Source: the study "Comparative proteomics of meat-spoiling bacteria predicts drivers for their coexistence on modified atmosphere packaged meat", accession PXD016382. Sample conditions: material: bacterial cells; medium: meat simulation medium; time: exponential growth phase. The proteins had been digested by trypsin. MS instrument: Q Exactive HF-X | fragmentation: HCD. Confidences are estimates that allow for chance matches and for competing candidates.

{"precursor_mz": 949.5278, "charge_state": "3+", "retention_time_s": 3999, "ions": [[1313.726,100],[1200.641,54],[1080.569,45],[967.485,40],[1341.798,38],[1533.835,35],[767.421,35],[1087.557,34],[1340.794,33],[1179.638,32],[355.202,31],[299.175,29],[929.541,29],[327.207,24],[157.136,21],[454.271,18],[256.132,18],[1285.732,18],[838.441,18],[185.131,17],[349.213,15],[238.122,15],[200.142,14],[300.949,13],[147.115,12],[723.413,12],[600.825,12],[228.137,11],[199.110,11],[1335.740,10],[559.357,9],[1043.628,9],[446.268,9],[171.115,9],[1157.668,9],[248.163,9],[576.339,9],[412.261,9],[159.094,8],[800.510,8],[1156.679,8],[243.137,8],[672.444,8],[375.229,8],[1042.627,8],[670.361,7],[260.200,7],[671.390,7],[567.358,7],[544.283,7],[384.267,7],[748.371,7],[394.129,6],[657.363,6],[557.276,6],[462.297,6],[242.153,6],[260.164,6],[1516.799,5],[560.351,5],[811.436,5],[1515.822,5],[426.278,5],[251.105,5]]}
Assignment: DYDVVRPIEIIPTGVVLEDFNLTTK (firm, 99%)
Modifications: none
Molecular formula: C130H208N30O41
Theoretical neutral mass: 2845.5113 Da
Protein match: Glycosyltransferase family 4 protein (RAK27_07640, A0AAW9K0Y7)
Residues whose order the peaks leave open: D1-D3, V4-R6, P7-E9, P12-T13, G14-V15
What each peak is: 147.115 y1+, 171.115 PT-CO internal, 199.110 PT internal, 200.142 NL-CO internal, 228.137 NL internal, 238.122 PTG-H2O internal, 243.137 IE internal, 248.163 y2+, 251.105 a2+, 256.132 PTG internal, 349.213 y3+, 355.202 PTGV internal, 394.129 b3+, 454.271 PTGVV internal, 462.297 y4+, 544.283 b9++, 567.358 PTGVVL internal, 576.339 y5+, 600.825 b10++, 657.363 b11++, 723.413 y6+, 748.371 b6+, 767.421 y14++, 838.441 y7+, 967.485 y8+, 1080.569 y9+, 1087.557 b9+, 1179.638 y10+, 1200.641 b10+, 1285.732 a11+, 1313.726 b11+, 1335.740 y12+, 1515.822 y14-H2O+, 1516.799 y14-NH3+, 1533.835 y14+